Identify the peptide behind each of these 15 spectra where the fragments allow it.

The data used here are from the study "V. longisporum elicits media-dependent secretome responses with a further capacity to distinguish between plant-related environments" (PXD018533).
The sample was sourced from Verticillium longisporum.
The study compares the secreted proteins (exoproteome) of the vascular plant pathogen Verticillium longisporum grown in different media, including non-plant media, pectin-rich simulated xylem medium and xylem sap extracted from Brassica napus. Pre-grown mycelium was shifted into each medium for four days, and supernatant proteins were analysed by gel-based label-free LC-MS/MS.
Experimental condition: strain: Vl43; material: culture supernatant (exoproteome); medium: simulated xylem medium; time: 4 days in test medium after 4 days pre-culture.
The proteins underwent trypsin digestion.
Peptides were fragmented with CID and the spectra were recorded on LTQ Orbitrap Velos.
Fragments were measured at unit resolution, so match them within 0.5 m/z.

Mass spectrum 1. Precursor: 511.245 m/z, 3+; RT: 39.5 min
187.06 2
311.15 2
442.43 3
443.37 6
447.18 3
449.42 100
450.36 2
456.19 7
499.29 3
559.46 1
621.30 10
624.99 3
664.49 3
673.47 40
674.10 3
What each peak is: y6 = 621.30; y6(2+) = 311.15; y11(2+) = 624.99; y12(2+) +P = 673.47; y12(3+) = 449.42; b2 +DA = 187.06; b8(2+) = 456.19; y12-H2O(2+) = 664.49; b8-H2O(2+) = 447.18
Possible peptides:
1. DAPMFHIVTN(deam)GNSK | 0.70
2. DAPMFHIVTNGN(deam)SK | 0.15
Same sequence; the site is what is uncertain.
Observed mass: 1530.713 Da

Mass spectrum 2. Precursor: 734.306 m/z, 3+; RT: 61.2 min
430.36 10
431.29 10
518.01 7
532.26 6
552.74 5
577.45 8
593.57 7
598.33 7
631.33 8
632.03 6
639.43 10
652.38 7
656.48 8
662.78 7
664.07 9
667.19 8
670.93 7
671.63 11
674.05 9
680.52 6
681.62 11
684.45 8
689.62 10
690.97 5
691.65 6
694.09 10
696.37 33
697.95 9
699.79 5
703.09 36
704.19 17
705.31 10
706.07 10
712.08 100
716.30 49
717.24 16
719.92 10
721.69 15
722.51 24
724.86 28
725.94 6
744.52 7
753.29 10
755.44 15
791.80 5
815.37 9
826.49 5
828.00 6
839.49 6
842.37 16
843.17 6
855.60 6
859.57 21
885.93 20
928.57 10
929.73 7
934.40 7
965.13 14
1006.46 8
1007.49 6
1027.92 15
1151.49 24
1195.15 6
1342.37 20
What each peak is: y5 = 639.43; y6 +G = 696.37; y7 +Y = 859.57; y7(2+) = 430.36; y8 +F = 1006.46; y9(2+) +F = 577.45; y12(2+) +LNE = 755.44; y15(2+) +SSS = 885.93; y17(2+) +AS = 965.13; b4 = 431.29; b11(2+) = 598.33; b13(2+) +FY = 753.29; b15(2+) +GD = 839.49; b18(2+) +VDY = 1027.92; b13-H2O(2+) = 744.52; y14(2+) or y7-NH3 = 842.37; y8+i = 1007.49
Possible peptides:
1. C(pyrocam)EASSSSLNEFFYGDVDYK | 0.70
Observed mass: 2199.896 Da

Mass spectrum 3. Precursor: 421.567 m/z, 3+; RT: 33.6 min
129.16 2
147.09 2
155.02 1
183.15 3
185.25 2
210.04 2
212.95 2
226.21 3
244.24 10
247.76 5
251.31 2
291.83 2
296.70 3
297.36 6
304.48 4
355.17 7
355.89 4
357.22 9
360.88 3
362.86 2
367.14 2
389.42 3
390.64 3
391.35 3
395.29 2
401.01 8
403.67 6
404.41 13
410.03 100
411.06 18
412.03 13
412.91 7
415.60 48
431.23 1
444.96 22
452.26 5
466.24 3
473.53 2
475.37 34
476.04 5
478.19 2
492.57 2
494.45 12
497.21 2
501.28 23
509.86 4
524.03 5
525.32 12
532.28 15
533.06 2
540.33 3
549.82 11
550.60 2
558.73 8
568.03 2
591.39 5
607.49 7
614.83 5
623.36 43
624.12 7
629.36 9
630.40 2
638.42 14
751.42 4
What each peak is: y2 +PK = 244.24; y3 +L = 357.22; y4 +H = 494.45; y5 +L = 607.49; y6(2+) +L = 360.88; y7(2+) +G = 389.42; y9(2+) +N(deam)G = 475.37; y10(2+) +N = 532.28; b11(2+) = 558.73; y1-H2O = 129.16; y2-H2O = 226.21; b2-NH3 = 183.15; b6-H2O = 525.32; b7-H2O = 638.42; b9-H2O(2+) = 444.96; b10-H2O(2+) = 501.28; b11-H2O(2+) = 549.82; prec-H2O(3+) = 415.60
Possible peptides:
1. QANN(deam)GGLLHLPK | 0.90
Cleavages seen: 9 of 11
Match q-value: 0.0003
Observed mass: 1261.679 Da

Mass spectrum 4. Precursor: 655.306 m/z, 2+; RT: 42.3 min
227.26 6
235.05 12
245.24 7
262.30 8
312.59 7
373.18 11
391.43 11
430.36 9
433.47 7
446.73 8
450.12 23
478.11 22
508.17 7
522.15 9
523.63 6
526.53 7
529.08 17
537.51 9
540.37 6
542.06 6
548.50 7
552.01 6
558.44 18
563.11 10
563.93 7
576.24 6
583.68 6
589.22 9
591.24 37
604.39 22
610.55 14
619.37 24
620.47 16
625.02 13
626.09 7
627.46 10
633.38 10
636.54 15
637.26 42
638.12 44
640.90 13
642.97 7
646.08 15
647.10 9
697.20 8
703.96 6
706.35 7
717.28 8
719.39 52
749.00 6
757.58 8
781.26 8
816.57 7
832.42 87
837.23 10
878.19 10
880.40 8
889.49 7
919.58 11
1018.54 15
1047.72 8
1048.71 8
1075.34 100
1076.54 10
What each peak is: y2 +DK = 262.30; y3 +E = 391.43; y5 +NV = 604.39; y6 +N(deam) = 719.39; y7 +L = 832.42; y8 +W = 1018.54; y9 +G = 1075.34; b2 +AY = 235.05; b4 +GW = 478.11; b5 +L = 591.24; b6 +N(deam) = 706.35; b8 +NV = 919.58; y2-NH3 = 245.24; y3-H2O = 373.18; a4 = 450.12
Possible peptides:
1. AYGWLN(deam)NVEDK | 0.98
Cleavages seen: 7 of 10
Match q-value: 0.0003
Protein's organism: Verticillium longisporum
Observed mass: 1308.597 Da

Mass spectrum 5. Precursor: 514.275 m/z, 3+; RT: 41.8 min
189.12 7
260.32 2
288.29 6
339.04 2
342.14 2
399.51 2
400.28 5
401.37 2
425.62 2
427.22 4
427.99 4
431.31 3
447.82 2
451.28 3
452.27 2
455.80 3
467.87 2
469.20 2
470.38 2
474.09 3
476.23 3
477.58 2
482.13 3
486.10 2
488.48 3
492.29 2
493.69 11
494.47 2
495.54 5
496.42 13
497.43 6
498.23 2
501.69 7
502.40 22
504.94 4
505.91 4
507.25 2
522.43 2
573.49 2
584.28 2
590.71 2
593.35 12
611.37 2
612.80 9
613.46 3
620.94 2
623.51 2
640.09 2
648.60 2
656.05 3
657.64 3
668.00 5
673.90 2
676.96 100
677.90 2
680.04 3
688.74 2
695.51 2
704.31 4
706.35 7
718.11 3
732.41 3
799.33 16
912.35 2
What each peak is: y6 = 799.33; y11(2+) = 612.80; y13(2+) +GA = 676.96; b2 +ST = 189.12
Possible peptides:
1. STGAGALAIWTN(deam)HLK | 0.95
Cleavages seen: 3 of 14
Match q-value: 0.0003
Observed mass: 1539.803 Da

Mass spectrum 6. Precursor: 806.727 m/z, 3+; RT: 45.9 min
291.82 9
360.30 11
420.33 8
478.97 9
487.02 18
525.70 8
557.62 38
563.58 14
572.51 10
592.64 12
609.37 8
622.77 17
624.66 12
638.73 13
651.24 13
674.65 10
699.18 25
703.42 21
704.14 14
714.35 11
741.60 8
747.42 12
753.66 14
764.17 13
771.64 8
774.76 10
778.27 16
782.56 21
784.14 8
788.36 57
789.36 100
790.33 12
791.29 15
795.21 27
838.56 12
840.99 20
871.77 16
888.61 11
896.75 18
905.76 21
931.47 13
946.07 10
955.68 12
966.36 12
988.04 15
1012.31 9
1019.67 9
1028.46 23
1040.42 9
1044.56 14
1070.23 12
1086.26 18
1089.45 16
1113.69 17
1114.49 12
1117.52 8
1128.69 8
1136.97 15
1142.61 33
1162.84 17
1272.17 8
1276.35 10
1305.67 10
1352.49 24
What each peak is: y5 = 609.37; y9 = 1113.69; y9(2+) = 557.62; y13(2+) = 774.76; y17(2+) = 988.04; b8 = 871.77; b11 +N(deam)GV = 1142.61; b12 +Y = 1305.67; b14(2+) +FQ = 791.29; b16(2+) +DN = 905.76; b19(2+) +VFD = 1086.26; b16-H2O(2+) = 896.75; b18-H2O(2+) = 1019.67; y7 or y14(2+) = 838.56; b20(2+) or y20-H2O(2+) = 1136.97
Possible peptides:
1. KPM(ox)AVLSQN(deam)GVYFQDNVFDTK | 0.85
Cleavages seen: 7 of 20
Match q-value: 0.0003
Observed mass: 2417.159 Da

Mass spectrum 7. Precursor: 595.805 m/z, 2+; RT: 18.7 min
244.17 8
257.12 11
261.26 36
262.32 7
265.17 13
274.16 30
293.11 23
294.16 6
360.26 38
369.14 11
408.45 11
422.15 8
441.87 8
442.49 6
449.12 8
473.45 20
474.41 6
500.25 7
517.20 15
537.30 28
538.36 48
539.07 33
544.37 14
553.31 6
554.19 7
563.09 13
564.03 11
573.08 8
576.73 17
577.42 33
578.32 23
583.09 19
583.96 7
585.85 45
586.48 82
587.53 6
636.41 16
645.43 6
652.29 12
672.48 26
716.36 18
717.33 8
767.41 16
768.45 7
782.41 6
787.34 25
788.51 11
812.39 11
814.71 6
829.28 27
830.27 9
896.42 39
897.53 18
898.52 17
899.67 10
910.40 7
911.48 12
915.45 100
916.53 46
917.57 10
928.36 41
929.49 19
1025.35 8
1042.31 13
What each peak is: y2 +NK = 261.26; y3 +V = 360.26; y4 +L = 473.45; y5 +A = 544.37; y6 +Q = 672.48; y7 +D = 787.34; y8 +Q = 915.45; y9(2+) +C(cam) = 538.36; b2 +IC(cam) = 274.16; b4 +QD = 517.20; b5 +Q = 645.43; b6 +A = 716.36; b7 +L = 829.28; b8 +V = 928.36; y2-NH3 = 244.17; b4-NH3 = 500.25; b7-NH3 = 812.39; b8-H2O = 910.40; b8-NH3 = 911.48; prec-H2O(2+) = 585.85; y4+i = 474.41; b6+i = 717.33; y7+i = 788.51; b7+i = 830.27; y8+i = 916.53; b8+i = 929.49
Possible peptides:
1. IC(cam)QDQALVNK selected as M+2 | 0.90
Cleavages seen: 8 of 9
Observed mass: 1189.595 Da (M+2 peak)

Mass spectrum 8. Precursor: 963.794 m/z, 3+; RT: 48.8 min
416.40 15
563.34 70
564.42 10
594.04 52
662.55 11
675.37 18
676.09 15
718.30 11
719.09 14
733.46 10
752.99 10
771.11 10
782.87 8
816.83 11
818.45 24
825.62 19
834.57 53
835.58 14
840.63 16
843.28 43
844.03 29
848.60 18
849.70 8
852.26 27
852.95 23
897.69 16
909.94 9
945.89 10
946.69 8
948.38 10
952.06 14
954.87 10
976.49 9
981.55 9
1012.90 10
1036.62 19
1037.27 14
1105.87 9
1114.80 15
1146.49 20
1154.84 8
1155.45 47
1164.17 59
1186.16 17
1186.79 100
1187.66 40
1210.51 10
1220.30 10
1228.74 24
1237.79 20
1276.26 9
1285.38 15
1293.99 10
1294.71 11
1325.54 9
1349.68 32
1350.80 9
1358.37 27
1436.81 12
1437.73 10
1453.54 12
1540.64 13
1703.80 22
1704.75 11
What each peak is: y3 +LQR = 416.40; y4 +F = 563.34; y5 +V = 662.55; y6 +A = 733.46; y7 +D = 848.60; y8 +Q = 976.49; y10 +PI = 1186.79; y10(2+) = 594.04; y11 +Y = 1349.68; y12 +S = 1436.81; y14(2+) +GA = 782.87; y15(2+) +N(deam) = 840.63; y16(2+) +N = 897.69; y17(2+) +D = 954.87; y18(2+) +Y = 1036.62; b8 = 818.45; b9 +Y = 981.55; b11 +DN = 1210.51; b12 +N(deam) = 1325.54; b14 +GA = 1453.54; b15 +S = 1540.64; b15(2+) = 771.11; b16 +Y = 1703.80; b21(2+) = 1114.80; b22(2+) +V = 1164.17; b23(2+) +F = 1237.79; b16-H2O(2+) = 843.28; b23-H2O(2+) = 1228.74; b24-H2O(2+) = 1285.38; b22-H2O(2+) or b22-NH3(2+) = 1155.45; b25(2+) or y25-H2O(2+) = 1358.37; y4+i = 564.42; y7+i = 849.70; y10+i = 1187.66; y11+i = 1350.80; y12+i = 1437.73; b16+i = 1704.75
Possible peptides:
1. RTDGTSTVYDNN(deam)GASYPIQDAVFLQR | 0.95
Cleavages seen: 14 of 25
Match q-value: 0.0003
Observed mass: 2888.360 Da

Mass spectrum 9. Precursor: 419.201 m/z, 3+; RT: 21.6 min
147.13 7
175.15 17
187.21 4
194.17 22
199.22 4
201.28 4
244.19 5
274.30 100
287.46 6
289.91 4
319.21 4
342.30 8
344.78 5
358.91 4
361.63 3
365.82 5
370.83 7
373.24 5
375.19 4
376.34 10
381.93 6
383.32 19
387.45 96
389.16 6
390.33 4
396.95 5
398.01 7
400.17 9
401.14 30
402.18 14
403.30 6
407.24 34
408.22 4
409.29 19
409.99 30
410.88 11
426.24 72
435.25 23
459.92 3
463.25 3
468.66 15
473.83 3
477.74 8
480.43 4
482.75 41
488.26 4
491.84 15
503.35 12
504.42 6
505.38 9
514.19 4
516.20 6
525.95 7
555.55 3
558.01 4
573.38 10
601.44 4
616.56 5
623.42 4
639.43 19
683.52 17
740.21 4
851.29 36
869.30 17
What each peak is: y1 +R = 175.15; y2 +V = 274.30; y3 +I = 387.45; y3(2+) = 194.17; y5 +GE = 573.38; y5(2+) = 287.46; y6(2+) +D = 344.78; b6 = 683.52; b6(2+) = 342.30; b7 +G = 740.21; b7(2+) = 370.83; b8 +E = 869.30; b8(2+) = 435.25; b9(2+) +I = 491.84; y9-H2O(2+) = 505.38; b4-H2O = 463.25; b8-H2O(2+) = 426.24; b9-H2O(2+) = 482.75; a2 = 201.28
Possible peptides:
1. DIHN(deam)SDGEIVR | 0.90
Cleavages seen: 6 of 10
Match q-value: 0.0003
Observed mass: 1254.581 Da

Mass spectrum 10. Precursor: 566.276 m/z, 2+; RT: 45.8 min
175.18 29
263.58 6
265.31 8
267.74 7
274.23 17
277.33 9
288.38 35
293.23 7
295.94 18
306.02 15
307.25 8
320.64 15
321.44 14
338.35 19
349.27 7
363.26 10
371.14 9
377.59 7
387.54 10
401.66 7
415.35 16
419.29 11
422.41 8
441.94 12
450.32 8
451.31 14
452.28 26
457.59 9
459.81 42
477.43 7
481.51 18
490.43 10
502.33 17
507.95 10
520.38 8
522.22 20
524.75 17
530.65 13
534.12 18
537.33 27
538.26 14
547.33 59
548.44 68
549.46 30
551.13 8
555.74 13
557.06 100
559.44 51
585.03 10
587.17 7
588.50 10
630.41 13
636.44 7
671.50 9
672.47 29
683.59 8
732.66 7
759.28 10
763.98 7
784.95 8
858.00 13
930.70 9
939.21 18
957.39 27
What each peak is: y1 +R = 175.18; y2 +V = 274.23; y4 +DL = 502.33; y5 +G = 559.44; y6 +L = 672.47; b7 = 630.41; b10 +DLV = 957.39; b4-H2O = 371.14; prec-H2O(2+) = 557.06
Possible peptides:
1. C(pyrocam)GSTALGDLVR | 0.65
Observed mass: 1130.537 Da

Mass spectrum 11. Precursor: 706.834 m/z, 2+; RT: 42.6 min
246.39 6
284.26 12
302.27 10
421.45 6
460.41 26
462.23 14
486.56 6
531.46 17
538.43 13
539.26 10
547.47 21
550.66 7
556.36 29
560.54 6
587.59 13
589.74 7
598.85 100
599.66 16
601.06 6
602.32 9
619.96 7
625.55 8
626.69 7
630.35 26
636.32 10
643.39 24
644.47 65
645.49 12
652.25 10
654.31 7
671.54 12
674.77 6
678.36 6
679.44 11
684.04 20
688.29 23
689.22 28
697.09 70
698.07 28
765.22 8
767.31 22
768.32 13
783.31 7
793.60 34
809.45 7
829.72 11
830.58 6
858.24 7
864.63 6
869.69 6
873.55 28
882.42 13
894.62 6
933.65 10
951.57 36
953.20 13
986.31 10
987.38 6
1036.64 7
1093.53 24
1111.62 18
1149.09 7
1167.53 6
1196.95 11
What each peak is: y2 +AR = 246.39; y4 +TI = 460.41; y5 +A = 531.46; y6 +V = 630.35; y7 +Y = 793.60; y8 +T = 894.62; y9 +G = 951.57; y10 +C(cam) = 1111.62; y10(2+) = 556.36; b2 +DW = 302.27; b3 +C(cam) = 462.23; b6 +GTY = 783.31; b7 +V = 882.42; b10 +ATI = 1167.53; y9-H2O = 933.65; y10-H2O = 1093.53; b2-H2O = 284.26; b5-H2O = 602.32; b6-H2O = 765.22; b9-H2O = 1036.64
Possible peptides:
1. DWC(cam)GTYVATIAR | 0.99
Cleavages seen: 8 of 11
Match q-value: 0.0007
Observed mass: 1411.653 Da
Peptide ends: one end was not made by the enzyme

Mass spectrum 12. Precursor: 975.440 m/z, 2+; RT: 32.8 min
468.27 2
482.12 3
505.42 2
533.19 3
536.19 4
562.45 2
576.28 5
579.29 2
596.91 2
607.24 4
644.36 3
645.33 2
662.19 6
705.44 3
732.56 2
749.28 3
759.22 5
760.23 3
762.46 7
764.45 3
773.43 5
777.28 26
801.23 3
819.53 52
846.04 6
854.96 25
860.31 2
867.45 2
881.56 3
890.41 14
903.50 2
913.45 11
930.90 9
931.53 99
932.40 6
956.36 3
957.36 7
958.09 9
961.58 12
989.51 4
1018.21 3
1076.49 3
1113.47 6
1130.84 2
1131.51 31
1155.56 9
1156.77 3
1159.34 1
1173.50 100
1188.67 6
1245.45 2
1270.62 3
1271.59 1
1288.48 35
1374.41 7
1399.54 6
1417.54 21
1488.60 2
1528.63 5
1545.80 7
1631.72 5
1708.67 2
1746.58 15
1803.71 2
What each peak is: y5 = 576.28; y6 +E = 705.44; y7 +G = 762.46; y8 +G = 819.53; y10 +GL = 989.51; y11 +S = 1076.49; y12 +P = 1173.50; y13 +D = 1288.48; y14 +E = 1417.54; y15 +Q = 1545.80; y15(2+) = 773.43; y16 +Y = 1708.67; y16(2+) = 854.96; y17(2+) +A = 890.41; b5 = 533.19; b6 +E = 662.19; b7 +D = 777.28; b9 +PS = 961.58; b11 +GL = 1131.51; b12 +G = 1188.67; b13 +G = 1245.45; b14 +E = 1374.41; b15 +N = 1488.60; b16 +E(me) = 1631.72; b17 +D = 1746.58; b18 +G = 1803.71; y8-H2O = 801.23; y12-H2O = 1155.56; y13-H2O = 1270.62; y14-H2O = 1399.54; y15-NH3 = 1528.63; b6-H2O = 644.36; b7-H2O = 759.22; b11-H2O = 1113.47; a7 = 749.28
Possible peptides:
1. GIAYQEDPSGLGGENE(me)DGK | 0.85
Cleavages seen: 16 of 18
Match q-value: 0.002
Observed mass: 1948.865 Da

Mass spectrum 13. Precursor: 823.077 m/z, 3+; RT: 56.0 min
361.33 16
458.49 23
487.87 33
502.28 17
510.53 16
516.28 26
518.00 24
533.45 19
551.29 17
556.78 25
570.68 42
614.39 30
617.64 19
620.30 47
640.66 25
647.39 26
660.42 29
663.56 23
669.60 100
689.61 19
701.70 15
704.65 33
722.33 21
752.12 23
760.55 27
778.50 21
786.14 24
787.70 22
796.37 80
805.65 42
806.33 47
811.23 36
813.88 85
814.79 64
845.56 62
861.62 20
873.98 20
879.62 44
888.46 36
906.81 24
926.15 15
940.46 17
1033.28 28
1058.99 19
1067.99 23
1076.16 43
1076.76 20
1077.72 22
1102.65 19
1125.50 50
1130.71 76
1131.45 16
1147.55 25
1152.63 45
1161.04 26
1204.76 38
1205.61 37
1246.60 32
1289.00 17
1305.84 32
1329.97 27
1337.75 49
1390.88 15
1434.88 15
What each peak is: y5 = 533.45; y6 +S = 620.30; y7(2+) +T = 361.33; y8 +G = 778.50; y9 +T = 879.62; y11(2+) +FL = 570.68; y13 +PT = 1337.75; y13(2+) = 669.60; b9(2+) = 487.87; b11 +GV = 1130.71; b12(2+) +P = 614.39; b16(2+) = 845.56; b17(2+) +G = 873.98; b21(2+) = 1067.99; b22(2+) +D = 1125.50; b23(2+) +A = 1161.04; a11 = 1102.65; y5-NH3 or b10(2+) = 516.28
Possible peptides:
1. LGLHYFDGAGVPTFLTGTSEADAK | 0.99
Cleavages seen: 12 of 23
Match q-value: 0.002
Observed mass: 2466.209 Da
Peptide ends: one end was not made by the enzyme

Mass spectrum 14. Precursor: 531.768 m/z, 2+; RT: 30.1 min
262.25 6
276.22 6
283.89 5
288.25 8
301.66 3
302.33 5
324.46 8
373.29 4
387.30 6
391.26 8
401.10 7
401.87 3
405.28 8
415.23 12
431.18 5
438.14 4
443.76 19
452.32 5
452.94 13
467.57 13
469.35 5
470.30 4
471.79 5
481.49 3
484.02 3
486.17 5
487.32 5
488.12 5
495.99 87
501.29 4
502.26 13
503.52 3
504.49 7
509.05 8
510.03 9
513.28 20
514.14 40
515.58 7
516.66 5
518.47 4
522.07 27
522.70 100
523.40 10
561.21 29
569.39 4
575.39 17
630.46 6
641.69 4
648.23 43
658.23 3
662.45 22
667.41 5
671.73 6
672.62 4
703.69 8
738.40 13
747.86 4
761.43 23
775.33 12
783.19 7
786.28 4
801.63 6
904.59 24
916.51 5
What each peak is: y2 +DK = 262.25; y3 +E = 391.26; y5 +GL = 561.21; y6 +S = 648.23; y7 +L = 761.43; y8 +E(me) = 904.59; y8(2+) = 452.94; y9(2+) +S = 495.99; b3 +ASE(me) = 302.33; b4 +L = 415.23; b5 +S = 502.26; b9 = 916.51; a4 = 387.30; prec-H2O(2+) = 522.70
Possible peptides:
1. ASE(me)LSGLEDK | 0.90
Cleavages seen: 8 of 9
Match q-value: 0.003
Observed mass: 1061.521 Da

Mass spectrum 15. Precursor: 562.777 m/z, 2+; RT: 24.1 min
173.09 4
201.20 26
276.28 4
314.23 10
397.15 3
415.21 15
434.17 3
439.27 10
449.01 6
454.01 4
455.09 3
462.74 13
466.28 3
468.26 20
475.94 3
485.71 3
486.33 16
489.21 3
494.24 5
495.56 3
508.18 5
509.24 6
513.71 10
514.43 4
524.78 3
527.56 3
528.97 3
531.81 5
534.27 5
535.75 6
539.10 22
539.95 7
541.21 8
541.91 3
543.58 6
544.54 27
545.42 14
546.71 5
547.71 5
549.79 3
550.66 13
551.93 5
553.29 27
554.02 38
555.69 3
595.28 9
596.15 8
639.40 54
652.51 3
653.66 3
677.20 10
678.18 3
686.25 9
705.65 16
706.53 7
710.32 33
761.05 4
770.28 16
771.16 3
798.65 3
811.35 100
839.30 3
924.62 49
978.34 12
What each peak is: y2 +EK = 276.28; y3 +Y = 439.27; y5 +AE = 639.40; y6 +A = 710.32; y7 +T = 811.35; y8 +I = 924.62; y8(2+) = 462.74; b2 +GE(me) = 201.20; b3 +I = 314.23; b4 +T = 415.21; b5 +A = 486.33; b7 +AE = 686.25; b9 +YE = 978.34; b5-H2O = 468.26; a2 = 173.09; prec-H2O(2+) = 554.02
Possible peptides:
1. GE(me)ITAAEYEK | 0.90
Cleavages seen: 7 of 9
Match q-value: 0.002
Observed mass: 1123.539 Da